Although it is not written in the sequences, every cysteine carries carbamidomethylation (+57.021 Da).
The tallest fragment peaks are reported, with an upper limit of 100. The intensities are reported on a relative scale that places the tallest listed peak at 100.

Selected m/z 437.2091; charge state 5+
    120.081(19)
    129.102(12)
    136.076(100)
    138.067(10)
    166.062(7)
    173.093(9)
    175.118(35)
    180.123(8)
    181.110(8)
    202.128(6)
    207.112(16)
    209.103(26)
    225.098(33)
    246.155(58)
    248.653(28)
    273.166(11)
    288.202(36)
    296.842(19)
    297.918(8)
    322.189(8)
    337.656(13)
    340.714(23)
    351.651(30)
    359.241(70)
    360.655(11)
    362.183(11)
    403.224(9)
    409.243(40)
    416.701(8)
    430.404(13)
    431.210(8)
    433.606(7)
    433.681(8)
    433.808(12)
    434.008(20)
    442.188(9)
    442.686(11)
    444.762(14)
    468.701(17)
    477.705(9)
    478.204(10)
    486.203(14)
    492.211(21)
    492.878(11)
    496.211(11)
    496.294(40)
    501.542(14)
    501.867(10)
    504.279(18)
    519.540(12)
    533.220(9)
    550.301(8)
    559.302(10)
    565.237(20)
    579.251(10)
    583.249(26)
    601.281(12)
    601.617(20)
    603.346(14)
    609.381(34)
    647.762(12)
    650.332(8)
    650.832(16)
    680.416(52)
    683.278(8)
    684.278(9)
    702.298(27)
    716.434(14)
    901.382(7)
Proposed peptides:
#1 HSGVSDHYAE[-18.0106]NDAHALHLAR, 60%
#2 HSGVSDHYAEND[-18.0106]AHALHLAR, 20%
#3 none of these, 20%
Localization is not certain.
Observed mass: 2181.009 Da
Peak assignments (best match): 136.076 -> Imm-Y, 175.118 -> y1, 180.123 -> y3++, 181.110 -> AH-CO internal, 209.103 -> AH internal, 225.098 -> b2, 246.155 -> y2, 248.653 -> y4++, 273.166 -> y7+++, 296.842 -> y8+++, 322.189 -> HAL internal, 340.714 -> y6++, 351.651 -> b7-H2O++, 359.241 -> y3, 360.655 -> b7++, 409.243 -> y7++, 433.606 -> parent-H2O^5, 433.808 -> parent-NH3^5, 434.008 -> parent-NH3^5 iso1, 442.188 -> b8++, 444.762 -> y8++, 468.701 -> b9-H2O++, 477.705 -> b9++, 478.204 -> b9++ iso1, 496.294 -> y4, 501.542 -> b14+++, 533.220 -> b10++, 550.301 -> y10-H2O++, 559.302 -> y10++, 565.237 -> b6-H2O, 583.249 -> b6, 601.281 -> y16+++, 601.617 -> y16+++ iso1, 609.381 -> y5, 647.762 -> b12++, 650.332 -> y12++, 680.416 -> y6, 683.278 -> b13++, 702.298 -> b7-H2O

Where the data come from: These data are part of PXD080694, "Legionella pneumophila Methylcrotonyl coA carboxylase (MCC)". The study covers Legionella pneumophila subsp. pneumophila and Legionella pneumophila subsp. pneumophila str. Philadelphia 1. Sample details: strain: Philadelphia 1 (ATCC 33152); extract: StrepXT affinity purification, SDS-PAGE gel band. Proteins were proteolysed with trypsin. Mass spectrometer used: Orbitrap Exploris 240.